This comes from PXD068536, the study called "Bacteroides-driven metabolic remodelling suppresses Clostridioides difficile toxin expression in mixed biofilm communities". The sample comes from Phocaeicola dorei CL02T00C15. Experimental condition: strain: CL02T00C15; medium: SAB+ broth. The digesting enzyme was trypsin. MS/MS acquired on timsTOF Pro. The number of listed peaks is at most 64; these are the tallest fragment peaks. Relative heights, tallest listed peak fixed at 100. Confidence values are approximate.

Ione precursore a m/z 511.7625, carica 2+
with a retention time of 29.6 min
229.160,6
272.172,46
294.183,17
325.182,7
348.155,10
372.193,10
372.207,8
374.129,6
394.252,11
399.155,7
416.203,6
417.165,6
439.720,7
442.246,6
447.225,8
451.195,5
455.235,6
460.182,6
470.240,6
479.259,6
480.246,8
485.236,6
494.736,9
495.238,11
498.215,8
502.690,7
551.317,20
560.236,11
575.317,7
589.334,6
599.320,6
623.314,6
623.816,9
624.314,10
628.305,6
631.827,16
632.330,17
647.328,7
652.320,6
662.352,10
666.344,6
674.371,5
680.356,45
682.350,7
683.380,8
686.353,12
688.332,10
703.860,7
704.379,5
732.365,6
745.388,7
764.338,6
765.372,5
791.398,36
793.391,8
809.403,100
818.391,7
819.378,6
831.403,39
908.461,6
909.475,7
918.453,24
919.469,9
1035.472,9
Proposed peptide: NVEEGTVFK (prob. 99%)
Modifications: none | Theoretical neutral mass: 1021.5080 Da | Mass error: +2.4 ppm | Intensity explained: 31%
Interpreted peaks: y2 294.183; y5 551.317; y6-H2O 662.352; y6 680.356; y7-H2O 791.398; y7 809.403; y8 908.461